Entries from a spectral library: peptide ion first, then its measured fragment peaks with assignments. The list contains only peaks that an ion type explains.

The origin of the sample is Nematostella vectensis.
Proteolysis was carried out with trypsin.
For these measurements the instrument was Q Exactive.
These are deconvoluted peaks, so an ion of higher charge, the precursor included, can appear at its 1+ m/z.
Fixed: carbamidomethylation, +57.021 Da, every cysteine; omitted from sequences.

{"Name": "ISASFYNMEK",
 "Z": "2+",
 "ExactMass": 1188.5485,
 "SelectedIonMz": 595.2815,
 "ions": [[84.045, 98, "imm. E-H2O"], [84.081, 129, "imm. K-NH3"], [86.097, 999, "imm. L/I"], [102.055, 48, "imm. E"], [104.053, 96, "imm. M"], [120.081, 236, "imm. F"], [129.102, 211, "y(1)-H2O"], [130.086, 69, "y(1)-NH3"], [131.081, 16, "int(SA-CO)"], [136.076, 220, "imm. Y"], [147.113, 115, "y(1)"], [159.077, 37, "int(SA)"], [173.129, 138, "a(2)"], [183.113, 108, "b(2)-H2O"], [201.123, 130, "b(2)"], [244.165, 15, "a(3)"], [254.150, 41, "b(3)-H2O"], [407.198, 17, "y(3)"], [521.239, 43, "y(4)"], [684.304, 80, "y(5)"], [831.377, 57, "y(6)"], [918.401, 95, "y(7)"], [989.435, 124, "y(8)"], [1076.468, 174, "y(9)"]]}
How sure: 99%

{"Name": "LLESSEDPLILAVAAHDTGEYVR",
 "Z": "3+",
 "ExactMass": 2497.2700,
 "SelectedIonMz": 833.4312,
 "ions": [[175.119, 48, "y(1)"], [183.149, 49, "int(PL-CO)"], [189.087, 17, "int(ES-CO)"], [199.071, 47, "int(ES-H2O)"], [199.181, 688, "a(2)"], [211.144, 79, "int(PL)"], [215.138, 40, "int(LE-CO)"], [217.082, 47, "int(ES)"], [227.175, 369, "b(2)"], [243.134, 77, "int(LE)"], [245.076, 14, "int(ED)"], [312.154, 17, "int(LES-H2O)"], [314.097, 13, "int(SED-H2O)"], [324.228, 54, "int(PLI)"], [326.170, 41, "int(DPL)"], [330.166, 34, "int(LES)"], [332.108, 38, "int(SED)"], [356.218, 87, "b(3)"], [419.142, 16, "int(SSED)"], [437.252, 34, "y(3)"], [437.312, 30, "int(PLIL)"], [439.256, 29, "int(DPLI)"], [508.350, 33, "int(PLILA)"], [548.280, 18, "y(4)-H2O"], [559.763, 14, "y(10)²⁺"], [609.302, 12, "y(11)²⁺"], [724.361, 160, "y(6)"], [757.902, 94, "y(14)²⁺"], [774.349, 16, "b(7)"], [839.389, 131, "y(7)"], [853.397, 33, "b(8)-H2O"], [871.402, 48, "b(8)"], [976.448, 263, "y(8)"], [984.494, 35, "b(9)"], [985.006, 135, "y(18)²⁺"], [1019.508, 14, "y(19)-H2O²⁺"], [1047.482, 254, "y(9)"], [1118.524, 395, "y(10)"], [1127.555, 99, "y(21)-H2O²⁺"], [1162.581, 14, "b(22)²⁺"], [1210.663, 14, "b(11)"], [1217.589, 260, "y(11)"], [1288.626, 447, "y(12)"], [1401.711, 639, "y(13)"], [1724.930, 999, "y(16)"], [1839.954, 289, "y(17)"], [2056.026, 280, "y(19)"], [2143.063, 565, "y(20)"], [2272.105, 500, "y(21)"]]}
How sure: 99%

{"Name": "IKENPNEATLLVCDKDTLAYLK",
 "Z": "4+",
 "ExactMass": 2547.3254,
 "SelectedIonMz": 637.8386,
 "ions": [[242.186, 140, "b(2)"], [260.196, 336, "y(2)"], [310.212, 106, "int(TLL-H2O)"], [328.224, 64, "int(TLL)"], [340.174, 59, "b(6)-NH3²⁺"], [341.146, 117, "int(ENP)"], [423.261, 63, "y(3)"], [468.246, 72, "b(4)-NH3"], [485.269, 111, "b(4)"], [494.297, 158, "y(4)"], [613.809, 298, "y(10)²⁺"], [679.337, 62, "b(6)-NH3"], [688.698, 47, "y(18)³⁺"], [696.368, 100, "b(6)"], [719.881, 530, "y(12)²⁺"], [812.414, 63, "y(21)³⁺"], [823.453, 52, "y(7)"], [825.408, 297, "b(7)"], [896.445, 48, "b(8)"], [926.992, 58, "y(16)²⁺"], [951.552, 53, "y(8)"], [979.490, 134, "b(9)-H2O"], [980.478, 57, "b(9)-NH3"], [997.505, 46, "b(9)"], [1066.562, 148, "y(9)"], [1226.610, 239, "y(10)"], [1325.675, 999, "y(11)"], [1551.845, 647, "y(13)"], [1652.886, 850, "y(14)"], [1723.924, 478, "y(15)"], [2418.230, 75, "y(21)-NH3"]]}
How sure: 99%